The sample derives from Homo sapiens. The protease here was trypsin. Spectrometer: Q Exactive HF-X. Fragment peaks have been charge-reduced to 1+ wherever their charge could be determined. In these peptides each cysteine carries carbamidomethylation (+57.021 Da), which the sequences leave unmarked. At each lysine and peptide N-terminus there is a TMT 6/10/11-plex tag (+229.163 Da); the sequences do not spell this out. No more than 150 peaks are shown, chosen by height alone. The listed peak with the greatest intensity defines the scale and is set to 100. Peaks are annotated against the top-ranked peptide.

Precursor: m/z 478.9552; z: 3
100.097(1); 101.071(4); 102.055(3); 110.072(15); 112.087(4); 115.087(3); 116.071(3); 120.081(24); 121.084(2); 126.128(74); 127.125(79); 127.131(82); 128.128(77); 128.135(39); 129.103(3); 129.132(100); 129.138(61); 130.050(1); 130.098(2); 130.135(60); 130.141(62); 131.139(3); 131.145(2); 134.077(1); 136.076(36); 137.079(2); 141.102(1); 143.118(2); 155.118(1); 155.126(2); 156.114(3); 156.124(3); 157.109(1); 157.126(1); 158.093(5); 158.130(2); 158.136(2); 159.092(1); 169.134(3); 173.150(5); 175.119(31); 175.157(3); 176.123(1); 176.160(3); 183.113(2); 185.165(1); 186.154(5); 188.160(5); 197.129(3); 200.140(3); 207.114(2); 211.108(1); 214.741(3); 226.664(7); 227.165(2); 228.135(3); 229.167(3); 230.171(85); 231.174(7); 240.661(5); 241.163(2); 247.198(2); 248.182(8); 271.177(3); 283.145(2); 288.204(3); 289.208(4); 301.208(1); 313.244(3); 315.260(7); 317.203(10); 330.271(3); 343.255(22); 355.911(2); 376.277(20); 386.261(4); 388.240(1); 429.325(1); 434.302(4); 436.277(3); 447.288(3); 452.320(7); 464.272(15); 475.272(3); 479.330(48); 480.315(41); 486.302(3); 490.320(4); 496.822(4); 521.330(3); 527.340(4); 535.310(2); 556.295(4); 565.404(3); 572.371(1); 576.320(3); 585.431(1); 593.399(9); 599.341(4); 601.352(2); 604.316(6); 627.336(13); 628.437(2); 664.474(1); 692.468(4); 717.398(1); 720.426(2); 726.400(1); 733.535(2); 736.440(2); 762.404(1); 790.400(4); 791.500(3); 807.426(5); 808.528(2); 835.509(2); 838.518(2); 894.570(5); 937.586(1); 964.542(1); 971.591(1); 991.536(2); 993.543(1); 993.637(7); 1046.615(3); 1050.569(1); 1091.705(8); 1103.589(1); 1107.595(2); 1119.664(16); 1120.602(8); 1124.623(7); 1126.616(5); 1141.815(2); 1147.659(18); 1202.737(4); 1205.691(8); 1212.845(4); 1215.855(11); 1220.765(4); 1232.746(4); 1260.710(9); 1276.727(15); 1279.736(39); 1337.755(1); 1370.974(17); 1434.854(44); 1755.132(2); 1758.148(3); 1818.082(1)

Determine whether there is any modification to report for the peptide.
Negative.

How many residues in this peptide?
Its length is 7 residues.

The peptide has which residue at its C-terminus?
Arginine [R].

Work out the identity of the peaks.
112.09 is R-NH3 immonium, 120.08 is F immonium, 121.08 is F immonium isotope, 126.13 is reporter ion, 127.13 is reporter ion, 127.13 is reporter ion, 128.13 is reporter ion, 128.14 is reporter ion, 129.13 is reporter ion, 129.14 is reporter ion, 130.14 is reporter ion, 130.14 is reporter ion, 131.14 is reporter ion, 131.15 is reporter ion, 136.08 is Y immonium, 137.08 is Y immonium isotope, 157.11 is y1-H2O+, 158.09 is y1-NH3+, 175.12 is y1+, 176.12 is y1+ isotope, 230.17 is tag ion, 231.17 is tag ion isotope, 271.18 is y2-NH3+, 288.20 is y2+, 289.21 is a1+, 317.20 is b1+, 436.28 is a2+, 464.27 is b2+, 486.30 is y5++, 599.34 is a3+, 627.34 is b3+, 628.44 is y3-NH3+, 762.40 is a4+, 790.40 is b4+, 791.50 is y4-NH3+, 808.53 is y4+, 971.59 is y5+, 1119.66 is a5+, 1147.66 is b5+, 1434.85 is precursor+

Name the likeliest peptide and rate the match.
SFYYKLR (very high)